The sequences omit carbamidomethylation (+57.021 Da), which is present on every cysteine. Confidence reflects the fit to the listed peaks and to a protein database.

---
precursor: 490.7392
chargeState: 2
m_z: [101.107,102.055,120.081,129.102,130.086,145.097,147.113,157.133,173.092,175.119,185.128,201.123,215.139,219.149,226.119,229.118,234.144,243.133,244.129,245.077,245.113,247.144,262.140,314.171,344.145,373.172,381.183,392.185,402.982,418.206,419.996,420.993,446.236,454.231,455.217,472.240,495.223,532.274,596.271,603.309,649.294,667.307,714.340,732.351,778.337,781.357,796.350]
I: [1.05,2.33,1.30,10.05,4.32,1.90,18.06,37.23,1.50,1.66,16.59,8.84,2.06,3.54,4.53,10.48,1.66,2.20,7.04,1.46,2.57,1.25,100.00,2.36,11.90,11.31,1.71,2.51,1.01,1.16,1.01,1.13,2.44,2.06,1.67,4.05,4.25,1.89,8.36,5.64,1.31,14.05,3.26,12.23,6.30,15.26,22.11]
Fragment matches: 147.113 y1 | 234.144 y2 | 381.183 y3 | 495.223 y4 | 596.271 y5 | 667.307 y6 | 796.350 y7 | 455.217 y8++ | 185.128 b2 | 314.171 b3 | 129.102 y1-H2O | 130.086 y1-NH3 | 532.274 y5-CH4SO | 603.309 y6-CH4SO | 649.294 y6-H2O | 732.351 y7-CH4SO | 778.337 y7-H2O | 157.133 a2 | 101.107 immonium K | 102.055 immonium E
Best hit: ALEATNM(+15.99)SK, probability 0.99
PTMs: oxidation on M7
Precursor mass error: -0.6 ppm
Cleavages seen: 8 of 8
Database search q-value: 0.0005
Order taken from the database: none

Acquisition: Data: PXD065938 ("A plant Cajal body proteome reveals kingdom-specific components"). The sample comes from Nicotiana benthamiana. The sample: material: leaf nuclear fractions and isolated Cajal bodies; extract: fluorescence-activated sorted nuclei and particles, crosslink reversed; method: label-free, Orbitrap Exploris 480, top20 HCD; pooled peak list. Proteolytic enzyme: trypsin. The software merged each recognised isotope cluster into one peak at charge 1.